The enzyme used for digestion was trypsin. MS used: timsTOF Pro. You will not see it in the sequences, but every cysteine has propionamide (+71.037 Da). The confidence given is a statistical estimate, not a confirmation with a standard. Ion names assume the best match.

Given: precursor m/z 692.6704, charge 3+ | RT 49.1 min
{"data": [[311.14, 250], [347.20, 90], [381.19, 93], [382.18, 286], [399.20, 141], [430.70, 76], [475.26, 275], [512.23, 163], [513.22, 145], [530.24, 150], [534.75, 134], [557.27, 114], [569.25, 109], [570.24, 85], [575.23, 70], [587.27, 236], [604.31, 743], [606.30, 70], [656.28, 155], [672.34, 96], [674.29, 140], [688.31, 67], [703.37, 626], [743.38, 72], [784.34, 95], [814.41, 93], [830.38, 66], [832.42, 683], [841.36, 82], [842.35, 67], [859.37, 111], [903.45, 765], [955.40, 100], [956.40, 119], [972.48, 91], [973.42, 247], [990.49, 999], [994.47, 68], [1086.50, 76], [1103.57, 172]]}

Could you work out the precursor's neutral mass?
The value is 2074.989 Da, the product of (m/z − 1.00728) and 3.

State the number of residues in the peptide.
It contains 20 residues.

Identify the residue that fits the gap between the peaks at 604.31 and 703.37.
That is a gap of 99.06, so it matches valine (V) (residue mass 99.07).

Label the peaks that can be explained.
y3+ +ATR at 347.20; y4+ +Q at 475.26; y5+ +E at 604.31; y6+ +V at 703.37; y7+ +E at 832.42; y8+ +A at 903.45; y9+ +S at 990.49; y10+ +L at 1103.57; b4+ at 399.20; b5+ +M at 530.24; b7+ +GS at 674.29; b9+ +QG at 859.37; b10+ +N at 973.42; b11+ +L at 1086.50; y7-H2O+ at 814.41; y9-H2O+ at 972.48; b3-NH3+ at 311.14; b4-H2O+ at 381.19; b4-NH3+ at 382.18; b5-H2O+ at 512.23; b5-NH3+ at 513.22; b6-H2O+ at 569.25; b6-NH3+ at 570.24; b7-H2O+ at 656.28; b8-H2O+ at 784.34; b9-H2O+ at 841.36; b9-NH3+ at 842.35; b10-H2O+ at 955.40; b10-H2O+ M+1 at 956.40

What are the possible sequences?
QQAAMGSQGNLSAEVEQATR - firm, 99%

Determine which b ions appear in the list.
b4, b5, b7, b9, b10 and b11.